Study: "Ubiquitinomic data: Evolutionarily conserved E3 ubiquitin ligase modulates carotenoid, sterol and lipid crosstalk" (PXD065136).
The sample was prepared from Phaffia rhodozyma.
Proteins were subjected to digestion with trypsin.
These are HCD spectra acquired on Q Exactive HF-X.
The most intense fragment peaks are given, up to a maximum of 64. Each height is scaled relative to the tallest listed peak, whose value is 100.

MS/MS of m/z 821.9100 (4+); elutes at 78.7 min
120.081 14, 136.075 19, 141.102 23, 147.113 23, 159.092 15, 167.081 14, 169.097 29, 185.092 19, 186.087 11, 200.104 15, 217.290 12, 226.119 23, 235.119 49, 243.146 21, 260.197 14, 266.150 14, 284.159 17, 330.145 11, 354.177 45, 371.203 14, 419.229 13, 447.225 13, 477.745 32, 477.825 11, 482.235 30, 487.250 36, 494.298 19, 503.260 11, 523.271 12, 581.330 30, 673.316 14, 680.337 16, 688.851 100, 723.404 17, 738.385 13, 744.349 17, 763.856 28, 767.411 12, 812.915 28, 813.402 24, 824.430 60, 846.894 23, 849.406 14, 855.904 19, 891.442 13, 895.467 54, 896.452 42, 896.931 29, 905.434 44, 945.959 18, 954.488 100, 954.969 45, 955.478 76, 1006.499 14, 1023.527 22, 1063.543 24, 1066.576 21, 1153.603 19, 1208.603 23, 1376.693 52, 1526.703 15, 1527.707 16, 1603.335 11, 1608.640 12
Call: PHLSSSSASK[+114.0429]TAEEPSVVPAGQQAGWSSFIK - probable
Calculated mass: 3283.6109 Da
Error: -0.0 ppm
Intensity explained: 65%
Bond coverage: 14 of 30
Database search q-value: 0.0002
Protein: Oxysterol-binding protein (A0A0F7SVL9)
Location: 2-32
Taxon: Phaffia rhodozyma
Order not fixed by the main ion series: P1-H2, L3-E14, P15-S16, P19-A20, G21-Q22, S28-F29
Peak labels: 147.11 is y1; 260.20 is y2; 494.30 is y4; 581.33 is y5; 767.41 is y6; 824.43 is y7; 895.47 is y8; 1023.53 is y9; 1208.60 is y11; 1376.69 is y13; 688.85 is y13 2+; 738.39 is y14 2+; 235.12 is b2; 1526.70 is b14; 763.86 is b14 2+; 855.90 is b16 2+; 905.43 is b17 2+; 954.97 is b18 2+; 1006.50 is y9-NH3; 503.26 is y9-H2O 2+; 680.34 is y13-NH3 2+; 846.89 is b16-H2O 2+; 945.96 is b18-H2O 2+; 141.10 is internal PA-CO; 167.08 is internal PS-H2O; 169.10 is internal PA; 185.09 is internal PS; 186.09 is internal GQ; 200.10 is internal QA; 226.12 is internal PAG; 266.15 is internal PSV-H2O; 284.16 is internal PSV; 354.18 is internal PAGQ; 482.24 is internal PAGQQ; 120.08 is F immonium; 159.09 is W immonium; 955.48 is b18 2+ isotope; 1527.71 is b14 isotope